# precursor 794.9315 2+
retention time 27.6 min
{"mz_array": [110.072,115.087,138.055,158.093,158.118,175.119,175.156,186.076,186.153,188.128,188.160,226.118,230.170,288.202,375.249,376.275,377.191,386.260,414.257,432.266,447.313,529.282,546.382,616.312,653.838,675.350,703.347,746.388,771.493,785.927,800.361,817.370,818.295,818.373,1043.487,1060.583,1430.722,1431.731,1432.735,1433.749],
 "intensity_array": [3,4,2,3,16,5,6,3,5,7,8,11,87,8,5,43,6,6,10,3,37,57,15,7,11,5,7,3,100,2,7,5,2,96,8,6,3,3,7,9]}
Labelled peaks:
376.275,y_1 +K(tmt)
447.313,y_2 +A
546.382,y_3 +V
771.493,y_5 +PQ
1060.583,y_8 +SSD
414.257,b_2 +(tmt)-PS
529.282,b_3 +D
616.312,b_4 +S
703.347,b_5 +S
818.373,b_6 +D
1043.487,b_8 +PQ
800.361,b_6-H2O
386.260,a_2
675.350,a_5
785.927,p-H2O++
226.118,int PQ
230.170,tag ion
Match: (tmt)-PSDSSDPQVAK(tmt) (0.99)
Modifications: a TMT 6/10/11-plex tag on the N-terminus and a TMT 6/10/11-plex tag on K11
Elemental formula: C62[13C]8H115N15[15N]2O24
Calculated mass: 1587.8510 Da
Mass error: -1.6 ppm
Explained intensity: 80%
Bonds covered: 8 of 10
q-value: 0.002
From protein: Titin (Ttn, A2ASS6)
Organism: Mus musculus

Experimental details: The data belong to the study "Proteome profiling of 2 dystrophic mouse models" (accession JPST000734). Material from Mus musculus was analysed. Sample conditions: strain: C57BL/6 background; material: tibialis anterior muscle; health: mixed: healthy and Duchenne muscular dystrophy models; time: 16 weeks of age; multiplexed genotypes: wild type, mdx, mdx52 (3 mice each); fraction: IEF fraction 22. Enzyme: trypsin. Peptides were fragmented with HCD and the spectra were recorded on Q Exactive.